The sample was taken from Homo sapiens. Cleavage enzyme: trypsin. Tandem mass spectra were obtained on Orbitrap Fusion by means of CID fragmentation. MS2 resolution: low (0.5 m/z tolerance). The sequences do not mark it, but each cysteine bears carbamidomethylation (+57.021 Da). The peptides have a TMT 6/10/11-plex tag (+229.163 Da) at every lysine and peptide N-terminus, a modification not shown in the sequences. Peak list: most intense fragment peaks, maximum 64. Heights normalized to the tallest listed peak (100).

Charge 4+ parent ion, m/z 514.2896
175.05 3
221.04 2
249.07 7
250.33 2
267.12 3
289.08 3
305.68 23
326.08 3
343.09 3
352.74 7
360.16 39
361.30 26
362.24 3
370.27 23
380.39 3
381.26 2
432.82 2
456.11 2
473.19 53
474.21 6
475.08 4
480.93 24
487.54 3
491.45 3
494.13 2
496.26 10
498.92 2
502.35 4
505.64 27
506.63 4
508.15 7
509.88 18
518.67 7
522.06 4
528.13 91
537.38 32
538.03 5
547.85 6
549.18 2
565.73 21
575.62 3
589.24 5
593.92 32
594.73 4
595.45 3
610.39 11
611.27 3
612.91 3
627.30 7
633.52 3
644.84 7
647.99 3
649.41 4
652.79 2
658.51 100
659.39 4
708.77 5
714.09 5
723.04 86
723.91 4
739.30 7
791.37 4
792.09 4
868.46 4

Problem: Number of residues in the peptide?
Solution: 15 amino acid residues.

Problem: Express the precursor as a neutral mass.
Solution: (m/z − 1.00728) × 4 = 2053.129 Da.

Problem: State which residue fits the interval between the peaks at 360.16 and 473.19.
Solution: Gap of 113.03 observed, consistent with residue mass 113.08 for leucine or isoleucine (L/I).

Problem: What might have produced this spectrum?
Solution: RNLFAEIIEEHLANR - 99%

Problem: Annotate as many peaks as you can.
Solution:
  175.05 y1 +R
  289.08 y2 +N
  360.16 y3 +A
  473.19 y4 +L
  610.39 y5 +H
  305.68 y5^2
  739.30 y6 +E
  370.27 y6^2
  868.46 y7 +E
  547.85 y9^2 +II
  647.99 y11^2 +AE
  480.93 b6^2
  537.38 b7^2 +I
  593.92 b8^2 +I
  658.51 b9^2 +E
  723.04 b10^2 +E
  528.13 b11^3 +H
  565.73 b12^3 +L
  509.88 precursor-H2O^4
  474.21 y4 M+1
  611.27 y5 M+1

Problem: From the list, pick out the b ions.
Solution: b6, b7, b8, b9, b10, b11 and b12.

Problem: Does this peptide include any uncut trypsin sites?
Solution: The peptide has 1, after R1.

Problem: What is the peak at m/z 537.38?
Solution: The peak at m/z 537.38 is assigned to b7^2, which represents the first 7 residues (RNLFAEI), charge 2+.

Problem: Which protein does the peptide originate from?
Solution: Histone PARylation factor 1 (HPF1, Q9NWY4), residues 322 to 336.